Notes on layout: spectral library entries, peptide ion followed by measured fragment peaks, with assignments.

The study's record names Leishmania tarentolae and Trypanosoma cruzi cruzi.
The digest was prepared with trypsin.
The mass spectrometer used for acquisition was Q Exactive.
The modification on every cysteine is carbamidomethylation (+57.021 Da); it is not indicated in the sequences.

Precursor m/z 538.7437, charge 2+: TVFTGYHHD
mass=84.045 | rel=2
mass=97.680 | rel=1
mass=101.071 | rel=8
mass=110.072 | rel=12 | id=H immonium
mass=120.081 | rel=24 | id=F immonium
mass=128.107 | rel=4
mass=129.103 | rel=5
mass=155.118 | rel=1
mass=167.055 | rel=2
mass=173.129 | rel=100 | id=a2+
mass=176.107 | rel=3
mass=201.124 | rel=27 | id=b2+
mass=219.149 | rel=2
mass=221.129 | rel=5 | id=int. FT-CO
mass=223.063 | rel=1
mass=249.123 | rel=4 | id=int. FT
mass=271.104 | rel=12 | id=y2+
mass=275.125 | rel=3 | id=int. HH
mass=299.061 | rel=4
mass=301.059 | rel=5
mass=348.191 | rel=2 | id=b3+
mass=358.149 | rel=2 | id=int. GYH
mass=408.162 | rel=7 | id=y3+
mass=417.036 | rel=2
mass=431.205 | rel=1
mass=459.199 | rel=2 | id=int. TGYH
mass=571.226 | rel=1 | id=y4+
mass=578.272 | rel=4
mass=596.257 | rel=1
mass=606.268 | rel=5
mass=628.248 | rel=9 | id=y5+
mass=711.284 | rel=1 | id=y6-H2O+
mass=715.328 | rel=2
mass=729.296 | rel=10 | id=y6+
mass=743.330 | rel=4
mass=858.355 | rel=4 | id=y7-H2O+
mass=876.365 | rel=18 | id=y7+
ID confidence: confident, 99%

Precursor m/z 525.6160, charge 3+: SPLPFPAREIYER
mass=110.071 | rel=2
mass=112.087 | rel=2 | id=R-NH3 immonium
mass=116.071 | rel=3
mass=120.081 | rel=10 | id=F immonium
mass=130.065 | rel=3
mass=135.080 | rel=3
mass=136.076 | rel=5 | id=Y immonium
mass=141.102 | rel=2 | id=int. PA-CO
mass=143.118 | rel=2
mass=157.097 | rel=99 | id=a2+
mass=169.097 | rel=2 | id=int. PA
mass=174.927 | rel=2
mass=175.119 | rel=42 | id=y1+
mass=183.149 | rel=37 | id=int. PL-CO
mass=185.092 | rel=100 | id=b2+
mass=211.144 | rel=12 | id=int. PL
mass=217.133 | rel=41 | id=int. PF-CO
mass=245.043 | rel=2
mass=245.128 | rel=19 | id=int. PF
mass=252.170 | rel=3
mass=263.052 | rel=2
mass=280.165 | rel=13 | id=b3-H2O+
mass=286.050 | rel=2
mass=298.176 | rel=15 | id=b3+
mass=304.162 | rel=2 | id=y2+
mass=321.131 | rel=7
mass=467.221 | rel=2 | id=y3+
mass=517.272 | rel=4 | id=y8++
mass=580.310 | rel=5 | id=y4+
mass=639.336 | rel=20 | id=y10++
mass=695.878 | rel=5 | id=y11++
mass=709.350 | rel=3 | id=y5+
mass=859.429 | rel=3
mass=973.517 | rel=3
mass=974.504 | rel=4
mass=1016.521 | rel=17 | id=y8-NH3+
mass=1103.548 | rel=10
mass=1121.580 | rel=2
mass=1216.625 | rel=2
mass=1530.652 | rel=2
ID confidence: confident, 99%

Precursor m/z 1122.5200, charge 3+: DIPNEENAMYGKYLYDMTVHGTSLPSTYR
mass=341.145 | rel=16 | id=int. PNE
mass=470.188 | rel=18 | id=int. PNEE
mass=550.774 | rel=6 | id=y10-H2O++
mass=559.779 | rel=23 | id=y10++
mass=584.229 | rel=7 | id=int. PNEEN
mass=623.315 | rel=17 | id=y5+
mass=638.240 | rel=6
mass=725.361 | rel=6 | id=y13++
mass=823.431 | rel=11 | id=y7+
mass=924.483 | rel=9 | id=y8+
mass=952.402 | rel=7
mass=976.451 | rel=7
mass=981.497 | rel=47 | id=y9+
mass=1002.464 | rel=6 | id=y17++
mass=1014.461 | rel=8
mass=1035.469 | rel=5
mass=1040.819 | rel=15
mass=1046.490 | rel=15
mass=1046.815 | rel=100
mass=1079.480 | rel=6
mass=1095.036 | rel=11 | id=y19++
mass=1117.498 | rel=5
mass=1118.557 | rel=40 | id=y10+
mass=1176.562 | rel=8 | id=y20++
mass=1177.077 | rel=18
mass=1217.626 | rel=9 | id=y11+
mass=1242.082 | rel=6 | id=y21++
mass=1242.578 | rel=17 | id=y21++ iso1
mass=1277.612 | rel=9 | id=y22++
mass=1318.670 | rel=6 | id=y12+
mass=1335.125 | rel=11
mass=1399.655 | rel=9
mass=1449.708 | rel=5 | id=y13+
mass=1450.689 | rel=5
mass=1464.182 | rel=8 | id=b26++
mass=1464.662 | rel=6
mass=1521.200 | rel=5
mass=1564.734 | rel=5 | id=y14+
mass=1569.228 | rel=5 | id=y27++
mass=1569.723 | rel=18
ID confidence: confident, 99%